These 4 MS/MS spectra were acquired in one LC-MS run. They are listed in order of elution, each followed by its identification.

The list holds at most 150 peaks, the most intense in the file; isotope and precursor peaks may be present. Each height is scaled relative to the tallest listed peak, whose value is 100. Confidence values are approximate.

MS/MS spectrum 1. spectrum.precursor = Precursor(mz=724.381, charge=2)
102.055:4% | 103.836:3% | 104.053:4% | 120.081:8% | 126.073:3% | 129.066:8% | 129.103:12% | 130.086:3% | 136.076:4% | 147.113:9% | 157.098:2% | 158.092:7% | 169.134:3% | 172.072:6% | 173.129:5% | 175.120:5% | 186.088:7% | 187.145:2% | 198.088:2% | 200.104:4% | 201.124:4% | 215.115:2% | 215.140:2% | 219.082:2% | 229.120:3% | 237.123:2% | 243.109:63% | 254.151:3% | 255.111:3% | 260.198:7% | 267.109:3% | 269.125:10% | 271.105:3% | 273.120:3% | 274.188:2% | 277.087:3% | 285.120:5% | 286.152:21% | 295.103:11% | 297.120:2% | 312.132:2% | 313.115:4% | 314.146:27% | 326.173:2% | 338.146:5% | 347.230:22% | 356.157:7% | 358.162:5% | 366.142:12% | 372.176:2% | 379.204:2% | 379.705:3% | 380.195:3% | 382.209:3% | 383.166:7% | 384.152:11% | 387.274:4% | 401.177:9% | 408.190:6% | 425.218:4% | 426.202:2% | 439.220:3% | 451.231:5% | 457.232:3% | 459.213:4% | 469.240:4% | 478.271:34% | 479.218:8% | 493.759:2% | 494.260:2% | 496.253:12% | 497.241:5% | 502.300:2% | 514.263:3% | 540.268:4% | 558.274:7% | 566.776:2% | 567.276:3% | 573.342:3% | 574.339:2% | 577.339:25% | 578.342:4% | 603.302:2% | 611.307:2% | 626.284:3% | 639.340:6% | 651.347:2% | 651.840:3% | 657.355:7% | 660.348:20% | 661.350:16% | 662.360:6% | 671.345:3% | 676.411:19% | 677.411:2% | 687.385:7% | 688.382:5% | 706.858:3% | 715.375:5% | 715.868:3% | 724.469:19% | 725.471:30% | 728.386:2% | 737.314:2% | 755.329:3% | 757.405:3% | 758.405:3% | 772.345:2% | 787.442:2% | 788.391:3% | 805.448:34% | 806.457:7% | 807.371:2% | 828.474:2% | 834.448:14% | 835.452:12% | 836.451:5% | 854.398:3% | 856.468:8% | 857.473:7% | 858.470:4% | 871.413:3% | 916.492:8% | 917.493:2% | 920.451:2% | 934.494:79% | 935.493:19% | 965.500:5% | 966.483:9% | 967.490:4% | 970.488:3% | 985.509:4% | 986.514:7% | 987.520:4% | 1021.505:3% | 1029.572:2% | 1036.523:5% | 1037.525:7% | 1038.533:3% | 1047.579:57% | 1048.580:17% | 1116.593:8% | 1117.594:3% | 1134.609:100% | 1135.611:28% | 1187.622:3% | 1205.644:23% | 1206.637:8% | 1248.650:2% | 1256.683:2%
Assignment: AGNASLEEVVMSLK 99%
Protein's organism: Methanococcus maripaludis
Marked peaks: 102.055 imm(E), 104.053 imm(M), 129.066 b2, 129.103 y1-H2O, 130.086 y1-NH3, 147.113 y1, 158.092 int. NA-CO, 172.072 int. GN, 173.129 int. SL-CO, 186.088 int. NA, 201.124 int. SL, 215.115 a3, 219.082 int. MS, 229.120 int. EV, 243.109 b3, 255.111 int. NAS-H2O, 260.198 y2, 273.120 int. NAS, 286.152 a4, 297.120 b4-NH3, 314.146 b4, 347.230 y3, 358.162 int. EEV, 372.176 int. LEE, 383.166 b5-H2O, 384.152 b5-NH3, 401.177 b5, 457.232 int. EEVV, 459.213 int. SLEE, 478.271 y4, 496.253 b6-H2O, 497.241 b6-NH3, 514.263 b6, 577.339 y5, 578.342 y5 iso1, 626.284 b7-NH3, 651.347 y12-H2O 2+, 651.840 y12-NH3 2+, 660.348 y12 2+, 676.411 y6, 677.411 y6 iso1, 715.375 prec-H2O 2+, 755.329 b8-NH3, 772.345 b8, 787.442 y7-H2O, 805.448 y7, 806.457 y7 iso1, 854.398 b9-NH3, 871.413 b9, 934.494 y8, 935.493 y8 iso1, 970.488 b10, 1029.572 y9-H2O, 1047.579 y9, 1048.580 y9 iso1, 1116.593 y10-H2O, 1117.594 y10-H2O iso1, 1134.609 y10, 1135.611 y10 iso1, 1205.644 y11, 1206.637 y11 iso1
Likely also present: RQFLDPVEM(ox)AMFNADVIR (3+, m/z 723.36): 175.120 y1, 387.274 y3, 502.300 y4, 687.385 y6, 757.405 b6, 834.448 y7, 856.468 b7, 985.509 b8, 1036.523 y9

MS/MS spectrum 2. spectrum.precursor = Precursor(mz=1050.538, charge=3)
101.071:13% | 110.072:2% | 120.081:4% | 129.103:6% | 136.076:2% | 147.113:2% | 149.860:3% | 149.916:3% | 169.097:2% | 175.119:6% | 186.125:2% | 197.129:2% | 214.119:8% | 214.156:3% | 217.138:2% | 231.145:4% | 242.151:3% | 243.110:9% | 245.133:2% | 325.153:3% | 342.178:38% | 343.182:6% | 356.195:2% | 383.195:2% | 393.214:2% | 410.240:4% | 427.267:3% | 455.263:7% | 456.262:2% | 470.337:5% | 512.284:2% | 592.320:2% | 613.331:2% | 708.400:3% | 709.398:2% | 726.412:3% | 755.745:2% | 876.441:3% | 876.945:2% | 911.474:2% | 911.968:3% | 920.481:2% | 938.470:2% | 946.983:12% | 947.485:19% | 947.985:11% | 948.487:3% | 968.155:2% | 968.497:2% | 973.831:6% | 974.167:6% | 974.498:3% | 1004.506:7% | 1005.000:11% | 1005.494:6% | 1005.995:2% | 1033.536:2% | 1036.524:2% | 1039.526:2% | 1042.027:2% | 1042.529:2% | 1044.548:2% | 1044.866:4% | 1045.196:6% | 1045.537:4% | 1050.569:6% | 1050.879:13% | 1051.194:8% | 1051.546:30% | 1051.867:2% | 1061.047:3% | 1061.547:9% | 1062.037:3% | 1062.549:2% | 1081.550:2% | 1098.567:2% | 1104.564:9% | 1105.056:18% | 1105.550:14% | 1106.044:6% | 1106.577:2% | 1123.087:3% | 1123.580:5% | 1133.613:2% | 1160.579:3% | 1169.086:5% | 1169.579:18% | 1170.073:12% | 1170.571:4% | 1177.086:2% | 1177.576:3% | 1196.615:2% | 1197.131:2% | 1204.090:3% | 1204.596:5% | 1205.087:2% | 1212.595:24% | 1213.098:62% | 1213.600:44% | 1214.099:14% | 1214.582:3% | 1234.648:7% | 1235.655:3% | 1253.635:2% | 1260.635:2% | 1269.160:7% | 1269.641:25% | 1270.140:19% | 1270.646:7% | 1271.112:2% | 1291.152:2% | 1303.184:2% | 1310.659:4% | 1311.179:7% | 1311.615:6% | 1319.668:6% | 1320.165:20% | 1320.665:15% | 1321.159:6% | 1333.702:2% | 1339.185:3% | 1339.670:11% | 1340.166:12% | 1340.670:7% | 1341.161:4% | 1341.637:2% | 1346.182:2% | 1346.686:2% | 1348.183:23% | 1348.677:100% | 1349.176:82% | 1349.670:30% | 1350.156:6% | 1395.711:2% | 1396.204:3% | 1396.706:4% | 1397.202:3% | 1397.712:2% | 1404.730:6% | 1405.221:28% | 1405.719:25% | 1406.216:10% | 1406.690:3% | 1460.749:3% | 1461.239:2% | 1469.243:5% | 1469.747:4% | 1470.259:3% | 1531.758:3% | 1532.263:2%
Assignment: VNQIGTLSESIDAANMAFRNGYSLVVSHR 99%
Protein's organism: Methanococcus maripaludis
Marked peaks: 101.071 imm(Q), 110.072 imm(H), 120.081 imm(F), 136.076 imm(Y), 175.119 y1, 186.125 a2, 214.119 b2, 325.153 b3-NH3, 342.178 b3, 343.182 b3 iso1, 356.195 int. NQI, 427.267 a4, 455.263 b4, 456.262 b4 iso1, 512.284 b5, 613.331 b6, 708.400 b7-H2O, 709.398 b7-H2O iso1, 726.412 b7, 911.474 y16 2+, 911.968 y16 2+ iso1, 938.470 y17-NH3 2+, 946.983 y17 2+, 947.485 y17 2+ iso1, 947.985 y17 2+ iso2, 948.487 y17 2+ iso3, 1004.506 y18 2+, 1005.000 y18 2+ iso1, 1005.494 y18 2+ iso2, 1005.995 y18 2+ iso3, 1044.548 prec-H2O 3+, 1044.866 prec-NH3 3+, 1045.196 prec-NH3 3+ iso1, 1045.537 prec-NH3 3+ iso2, 1061.047 y19 2+, 1104.564 y20 2+, 1160.579 y21-NH3 2+, 1169.086 y21 2+, 1177.086 b22 2+, 1204.090 y22-NH3 2+, 1204.596 y22-NH3 2+ iso1, 1212.595 y22 2+, 1213.098 y22 2+ iso1, 1213.600 y22 2+ iso2, 1214.099 y22 2+ iso3, 1260.635 y23-NH3 2+, 1269.160 y23 2+, 1310.659 b13-H2O, 1319.668 y24 2+, 1339.185 y25-H2O 2+, 1339.670 y25-NH3 2+, 1340.166 y25-NH3 2+ iso1, 1340.670 y25-NH3 2+ iso2, 1341.161 y25-NH3 2+ iso3, 1348.183 y25 2+, 1395.711 y26-H2O 2+, 1396.204 y26-H2O 2+ iso1, 1396.706 y26-H2O 2+ iso2, 1397.202 y26-H2O 2+ iso3, 1404.730 y26 2+

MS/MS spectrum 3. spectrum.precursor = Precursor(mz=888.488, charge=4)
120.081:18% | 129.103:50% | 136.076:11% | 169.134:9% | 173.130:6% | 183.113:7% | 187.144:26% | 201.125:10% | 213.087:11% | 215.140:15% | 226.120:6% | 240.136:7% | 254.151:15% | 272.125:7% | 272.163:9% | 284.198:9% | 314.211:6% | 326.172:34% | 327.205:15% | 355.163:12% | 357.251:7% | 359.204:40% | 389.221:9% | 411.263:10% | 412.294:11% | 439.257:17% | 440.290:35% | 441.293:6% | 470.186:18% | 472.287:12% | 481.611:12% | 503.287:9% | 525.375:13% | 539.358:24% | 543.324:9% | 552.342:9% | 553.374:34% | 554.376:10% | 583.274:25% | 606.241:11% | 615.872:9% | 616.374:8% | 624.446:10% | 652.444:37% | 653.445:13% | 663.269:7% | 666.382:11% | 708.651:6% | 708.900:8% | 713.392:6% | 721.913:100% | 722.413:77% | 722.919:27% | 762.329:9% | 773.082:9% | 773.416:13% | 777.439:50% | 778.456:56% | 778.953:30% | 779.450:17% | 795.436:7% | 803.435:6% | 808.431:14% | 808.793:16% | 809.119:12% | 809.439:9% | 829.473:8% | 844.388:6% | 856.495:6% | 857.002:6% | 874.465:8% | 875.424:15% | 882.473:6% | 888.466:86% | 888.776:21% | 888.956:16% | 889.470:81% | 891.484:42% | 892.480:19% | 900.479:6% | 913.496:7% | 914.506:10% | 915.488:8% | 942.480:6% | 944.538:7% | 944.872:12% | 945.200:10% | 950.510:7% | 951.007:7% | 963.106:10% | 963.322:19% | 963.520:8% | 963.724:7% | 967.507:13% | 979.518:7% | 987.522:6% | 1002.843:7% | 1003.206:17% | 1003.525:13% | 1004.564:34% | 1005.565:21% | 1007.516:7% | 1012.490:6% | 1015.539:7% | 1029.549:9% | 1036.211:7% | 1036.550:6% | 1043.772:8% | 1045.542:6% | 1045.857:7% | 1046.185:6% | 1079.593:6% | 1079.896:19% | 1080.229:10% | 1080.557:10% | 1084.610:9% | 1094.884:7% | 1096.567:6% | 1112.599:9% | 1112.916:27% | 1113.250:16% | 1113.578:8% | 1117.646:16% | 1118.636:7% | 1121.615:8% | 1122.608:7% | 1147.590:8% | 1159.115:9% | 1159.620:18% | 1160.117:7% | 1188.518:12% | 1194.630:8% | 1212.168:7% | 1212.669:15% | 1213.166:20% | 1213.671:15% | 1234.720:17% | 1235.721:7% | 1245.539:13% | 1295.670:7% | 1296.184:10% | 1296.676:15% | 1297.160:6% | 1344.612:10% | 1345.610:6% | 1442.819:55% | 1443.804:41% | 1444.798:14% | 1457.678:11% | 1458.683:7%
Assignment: GVIGLIVPQEDLPYTEDGVIPDLIINPHAIPSR 99%
Protein's organism: Methanococcus maripaludis
Marked peaks: 129.103 a2, 136.076 imm(Y), 213.087 int. PD, 226.120 int. PQ, 272.125 int. DGV, 272.163 y5 2+, 284.198 int. IGL, 326.172 int. DLP, 327.205 b4, 355.163 int. PQE, 359.204 y3, 389.221 y7 2+, 412.294 a5, 439.257 int. IPDL, 440.290 b5, 441.293 b5 iso1, 470.186 int. PQED, 472.287 y4, 481.611 y13 3+, 525.375 a6, 543.324 y5, 552.342 int. PDLII, 553.374 b6, 554.376 b6 iso1, 583.274 int. PQEDL, 606.241 int. PYTED, 615.872 y11 2+, 616.374 y11 2+ iso1, 624.446 a7, 652.444 b7, 653.445 b7 iso1, 663.269 int. PYTEDG, 666.382 int. PDLIIN, 713.392 y13-NH3 2+, 721.913 y13 2+, 722.413 y13 2+ iso1, 722.919 y13 2+ iso2, 773.082 y21 3+, 773.416 y21 3+ iso1, 777.439 y7, 778.456 y14 2+, 778.953 y14 2+ iso1, 779.450 y14 2+ iso2, 856.495 y16 2+, 857.002 y16 2+ iso1, 874.465 y8-NH3, 891.484 y8, 892.480 y8 iso1, 1004.564 y9, 1005.565 y9 iso1, 1117.646 y10, 1121.615 b11, 1159.115 y21 2+, 1159.620 y21 2+ iso1, 1160.117 y21 2+ iso2, 1234.720 b12, 1235.721 b12 iso1, 1442.819 y13

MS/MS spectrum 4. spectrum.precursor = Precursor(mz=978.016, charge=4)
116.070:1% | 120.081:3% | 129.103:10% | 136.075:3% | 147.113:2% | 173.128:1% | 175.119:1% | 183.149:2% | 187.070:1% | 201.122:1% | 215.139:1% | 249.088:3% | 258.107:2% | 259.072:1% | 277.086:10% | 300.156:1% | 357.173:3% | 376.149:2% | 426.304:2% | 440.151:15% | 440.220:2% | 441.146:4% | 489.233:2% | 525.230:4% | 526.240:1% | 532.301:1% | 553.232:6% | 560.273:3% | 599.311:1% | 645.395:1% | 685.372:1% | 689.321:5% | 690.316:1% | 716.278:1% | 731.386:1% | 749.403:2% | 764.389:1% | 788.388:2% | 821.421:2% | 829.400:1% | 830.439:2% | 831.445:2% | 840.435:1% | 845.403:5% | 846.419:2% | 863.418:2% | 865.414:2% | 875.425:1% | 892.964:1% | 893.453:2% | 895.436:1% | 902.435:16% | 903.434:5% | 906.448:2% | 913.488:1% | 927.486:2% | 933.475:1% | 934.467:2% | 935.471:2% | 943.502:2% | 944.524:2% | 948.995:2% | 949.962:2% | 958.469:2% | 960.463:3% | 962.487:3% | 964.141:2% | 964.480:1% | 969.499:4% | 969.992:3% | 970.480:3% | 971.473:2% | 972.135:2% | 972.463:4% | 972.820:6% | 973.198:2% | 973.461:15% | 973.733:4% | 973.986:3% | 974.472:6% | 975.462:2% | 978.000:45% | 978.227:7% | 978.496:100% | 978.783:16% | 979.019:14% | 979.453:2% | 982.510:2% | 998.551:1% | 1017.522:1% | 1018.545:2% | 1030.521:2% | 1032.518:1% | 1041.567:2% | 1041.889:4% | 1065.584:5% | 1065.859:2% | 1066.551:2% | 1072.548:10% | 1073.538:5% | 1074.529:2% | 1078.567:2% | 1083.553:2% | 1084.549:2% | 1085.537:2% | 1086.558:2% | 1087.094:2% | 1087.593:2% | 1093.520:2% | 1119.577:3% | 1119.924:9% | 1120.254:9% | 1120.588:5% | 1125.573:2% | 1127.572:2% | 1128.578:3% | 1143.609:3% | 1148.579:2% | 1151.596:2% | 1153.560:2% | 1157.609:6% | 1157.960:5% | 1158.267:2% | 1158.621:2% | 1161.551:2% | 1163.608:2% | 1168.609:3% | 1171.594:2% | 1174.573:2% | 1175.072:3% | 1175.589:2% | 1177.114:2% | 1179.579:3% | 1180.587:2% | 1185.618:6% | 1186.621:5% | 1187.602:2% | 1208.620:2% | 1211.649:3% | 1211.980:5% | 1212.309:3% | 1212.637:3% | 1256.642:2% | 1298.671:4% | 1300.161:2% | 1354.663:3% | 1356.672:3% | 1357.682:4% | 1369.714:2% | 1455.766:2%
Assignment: M(ox)EYIYAALLLNSAGKEITEDAVKAILVAGGVEANEAR 90%
Protein's organism: Methanococcus maripaludis
Marked peaks: 136.075 imm(Y), 175.119 y1, 249.088 a2, 259.072 b2-H2O, 277.086 b2, 300.156 int. VEA, 357.173 int. GVEA, 376.149 b3-CH4SO, 426.304 int. KAIL, 440.151 b3, 440.220 int. YIY, 489.233 y4, 553.232 b4, 560.273 y5, 685.372 y14 2+, 689.321 y6, 788.388 y7, 845.403 y8, 902.435 y9, 903.434 y9 iso1, 948.995 b17 2+, 973.461 y10, 974.472 y10 iso1, 1041.567 y31 3+, 1072.548 y11, 1084.549 b9, 1119.577 y22-NH3 2+, 1148.579 b21-NH3 2+, 1168.609 y12-NH3, 1185.618 y12, 1186.621 y12 iso1, 1211.649 y35 3+, 1211.980 y35 3+ iso1, 1212.309 y35 3+ iso2, 1212.637 y35 3+ iso3

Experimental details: Species in the dataset: Nitratidesulfovibrio vulgaris str. Hildenborough and Methanococcus maripaludis S2. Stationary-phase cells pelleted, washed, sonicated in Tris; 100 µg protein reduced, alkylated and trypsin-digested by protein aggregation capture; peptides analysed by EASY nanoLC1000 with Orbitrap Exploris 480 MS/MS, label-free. Sample conditions: treatment: monoculture; material: whole cells; medium: CCMA medium, anaerobic, 37 °C; time: stationary phase. The peptides result from digestion with trypsin. MS instrument: Orbitrap Exploris 480 | fragmentation: HCD.